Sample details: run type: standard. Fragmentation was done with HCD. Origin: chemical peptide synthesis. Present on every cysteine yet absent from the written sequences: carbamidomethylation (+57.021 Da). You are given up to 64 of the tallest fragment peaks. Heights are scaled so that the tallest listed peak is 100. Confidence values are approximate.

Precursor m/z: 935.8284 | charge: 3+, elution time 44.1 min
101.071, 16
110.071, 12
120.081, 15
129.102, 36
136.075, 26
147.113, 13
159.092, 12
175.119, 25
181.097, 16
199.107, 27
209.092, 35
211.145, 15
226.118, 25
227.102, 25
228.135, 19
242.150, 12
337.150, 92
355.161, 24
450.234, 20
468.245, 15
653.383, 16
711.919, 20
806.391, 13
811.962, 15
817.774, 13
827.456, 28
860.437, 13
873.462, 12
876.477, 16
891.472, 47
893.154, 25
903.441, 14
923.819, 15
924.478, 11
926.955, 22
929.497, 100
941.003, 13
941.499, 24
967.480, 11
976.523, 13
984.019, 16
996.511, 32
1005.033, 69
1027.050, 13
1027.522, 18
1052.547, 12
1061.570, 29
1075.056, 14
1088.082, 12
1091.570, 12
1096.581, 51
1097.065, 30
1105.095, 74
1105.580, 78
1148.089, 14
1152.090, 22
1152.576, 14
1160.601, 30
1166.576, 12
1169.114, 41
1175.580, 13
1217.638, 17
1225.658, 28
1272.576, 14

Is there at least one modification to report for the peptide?
Negative.

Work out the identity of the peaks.
a1 at 101.071, y1 at 175.119, b2 at 228.135, int LGA at 242.150, y5 at 653.383, y13++ at 711.919, y15++ at 811.962, y16++ at 876.477, y25+++ at 893.154, y17++ at 941.003, y17++ iso1 at 941.499, y18++ at 976.523, y19-NH3++ at 996.511, y19++ at 1005.033, y20++ at 1061.570, y21-NH3++ at 1096.581, y21++ at 1105.095, y22-NH3++ at 1160.601, b11-NH3 at 1166.576, y22++ at 1169.114, y23++ at 1225.658

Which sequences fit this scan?
1) QVQLQSLGAEEAERGLSSGVLPQRPR (probable, 90%)